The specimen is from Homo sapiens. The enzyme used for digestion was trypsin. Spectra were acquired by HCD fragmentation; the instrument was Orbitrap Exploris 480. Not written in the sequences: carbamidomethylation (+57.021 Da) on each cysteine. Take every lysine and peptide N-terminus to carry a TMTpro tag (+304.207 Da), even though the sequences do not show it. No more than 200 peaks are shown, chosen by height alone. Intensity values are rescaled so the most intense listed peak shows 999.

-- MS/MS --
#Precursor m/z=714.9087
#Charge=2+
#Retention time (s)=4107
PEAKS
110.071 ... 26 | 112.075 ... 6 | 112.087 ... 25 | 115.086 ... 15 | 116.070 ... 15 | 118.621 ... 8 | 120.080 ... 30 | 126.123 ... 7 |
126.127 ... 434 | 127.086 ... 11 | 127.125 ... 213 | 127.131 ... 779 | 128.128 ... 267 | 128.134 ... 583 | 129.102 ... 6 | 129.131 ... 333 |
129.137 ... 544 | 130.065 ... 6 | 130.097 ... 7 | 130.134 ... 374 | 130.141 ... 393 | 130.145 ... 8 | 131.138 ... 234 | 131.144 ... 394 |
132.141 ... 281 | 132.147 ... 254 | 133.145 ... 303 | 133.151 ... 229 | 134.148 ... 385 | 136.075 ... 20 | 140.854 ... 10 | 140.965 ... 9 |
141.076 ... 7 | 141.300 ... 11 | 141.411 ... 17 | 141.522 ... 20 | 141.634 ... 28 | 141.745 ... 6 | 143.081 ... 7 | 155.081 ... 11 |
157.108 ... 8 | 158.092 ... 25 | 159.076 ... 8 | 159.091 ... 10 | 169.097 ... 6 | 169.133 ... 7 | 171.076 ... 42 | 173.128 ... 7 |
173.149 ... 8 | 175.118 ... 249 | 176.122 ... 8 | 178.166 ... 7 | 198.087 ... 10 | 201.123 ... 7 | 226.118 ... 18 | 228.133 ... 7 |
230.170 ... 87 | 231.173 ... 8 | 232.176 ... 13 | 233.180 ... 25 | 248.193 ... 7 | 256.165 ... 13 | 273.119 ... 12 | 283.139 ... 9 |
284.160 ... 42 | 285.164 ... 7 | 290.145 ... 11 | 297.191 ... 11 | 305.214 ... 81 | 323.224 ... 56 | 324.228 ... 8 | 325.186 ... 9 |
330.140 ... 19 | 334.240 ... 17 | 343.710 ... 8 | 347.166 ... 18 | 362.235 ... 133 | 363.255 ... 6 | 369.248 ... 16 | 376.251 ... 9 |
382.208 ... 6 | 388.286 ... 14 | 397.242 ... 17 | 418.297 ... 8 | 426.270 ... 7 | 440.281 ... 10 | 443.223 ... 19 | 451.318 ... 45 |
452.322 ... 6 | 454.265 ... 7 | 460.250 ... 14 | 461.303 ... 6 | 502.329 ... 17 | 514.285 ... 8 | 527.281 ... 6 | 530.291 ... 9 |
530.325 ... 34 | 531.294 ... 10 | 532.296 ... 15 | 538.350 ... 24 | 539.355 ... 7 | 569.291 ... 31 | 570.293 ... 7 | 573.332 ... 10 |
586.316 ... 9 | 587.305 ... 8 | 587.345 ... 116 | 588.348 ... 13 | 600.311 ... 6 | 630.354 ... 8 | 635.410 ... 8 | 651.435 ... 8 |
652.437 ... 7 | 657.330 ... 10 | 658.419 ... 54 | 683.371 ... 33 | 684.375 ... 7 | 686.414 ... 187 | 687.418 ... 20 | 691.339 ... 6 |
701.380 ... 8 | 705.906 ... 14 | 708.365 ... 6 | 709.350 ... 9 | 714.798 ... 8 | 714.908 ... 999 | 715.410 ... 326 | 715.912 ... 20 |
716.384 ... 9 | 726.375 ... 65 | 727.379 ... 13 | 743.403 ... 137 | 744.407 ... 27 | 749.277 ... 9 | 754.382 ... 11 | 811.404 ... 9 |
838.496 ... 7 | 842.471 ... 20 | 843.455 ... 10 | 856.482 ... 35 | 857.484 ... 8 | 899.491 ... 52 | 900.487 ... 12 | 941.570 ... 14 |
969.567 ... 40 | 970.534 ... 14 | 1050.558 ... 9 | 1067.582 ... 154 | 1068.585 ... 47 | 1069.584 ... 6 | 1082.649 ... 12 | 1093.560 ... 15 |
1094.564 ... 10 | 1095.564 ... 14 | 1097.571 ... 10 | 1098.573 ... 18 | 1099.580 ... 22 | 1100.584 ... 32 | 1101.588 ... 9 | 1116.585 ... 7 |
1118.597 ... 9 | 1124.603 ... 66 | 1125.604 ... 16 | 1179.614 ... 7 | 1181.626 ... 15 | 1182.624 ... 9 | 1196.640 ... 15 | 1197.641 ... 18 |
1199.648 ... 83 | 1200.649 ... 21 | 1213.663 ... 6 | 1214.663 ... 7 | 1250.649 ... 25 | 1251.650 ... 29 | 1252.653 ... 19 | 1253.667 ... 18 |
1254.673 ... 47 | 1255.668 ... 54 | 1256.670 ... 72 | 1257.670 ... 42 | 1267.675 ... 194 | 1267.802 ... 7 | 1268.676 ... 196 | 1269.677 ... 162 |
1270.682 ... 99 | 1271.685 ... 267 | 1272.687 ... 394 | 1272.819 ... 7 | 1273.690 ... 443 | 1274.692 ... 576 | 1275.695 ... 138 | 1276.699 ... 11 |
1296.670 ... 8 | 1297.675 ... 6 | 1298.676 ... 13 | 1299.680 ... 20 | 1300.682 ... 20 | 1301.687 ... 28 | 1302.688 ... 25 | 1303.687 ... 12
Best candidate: GPAGVP[+15.9949]GLLGDR
How sure: 75%
Not ruled out: none
Measured neutral mass: 1427.803 Da
Peak annotations:
ion	m/z
parent(2+)	714.908
tag reporter	127.131
tag reporter	128.134
tag reporter	129.137
tag reporter	126.127
tag reporter	131.144
tag reporter	130.141
tag reporter	134.148
tag reporter	130.134
tag reporter	129.131
parent(2+) M+1	715.410
tag reporter	133.145
tag reporter	132.141
tag reporter	128.128
tag reporter	132.147
y1	175.118
tag reporter	131.138
tag reporter	133.151
tag reporter	127.125
b5	686.414
y11	1067.582
y7	743.403
b1	362.235
b4	587.345
cleaved tag	305.214
y7-NH3	726.375
a5	658.419
y9	899.491
y11 M+1	1068.585
internal-P[+15.9949]GL	284.160
b8	969.567
b7	856.482
b3	530.325
internal-P[+15.9949]GLLGD	569.291
y7 M+1	744.407
y1-NH3	158.092
imm. R-NH3	112.087
b5 M+1	687.418
y8	842.471
parent(2+) M+2	715.912
y4-NH3	443.223
y3-NH3	330.140
y3	347.166
internal-PAG	226.118
a1	334.240
a3	502.329
internal-P[+15.9949]GLL	397.242
parent-H2O(2+)	705.906
a8	941.570
y10	970.534
y4	460.250
y7-NH3 M+1	727.379
b4 M+1	588.348
y9 M+1	900.487
y2-NH3	273.119
b9	1082.649
y2	290.145
y5	573.332
internal-PAGV	325.186
y11-NH3	1050.558
y1-H2O	157.108
y1 M+1	176.122
tag reporter	130.145
y6	630.354
b7 M+1	857.484
internal-AGV	228.133
tag reporter	126.123
internal-P[+15.9949]GLLG	454.265
internal-P[+15.9949]GLLGD M+1	570.293
internal-P[+15.9949]GL M+1	285.164
y11 M+2	1069.584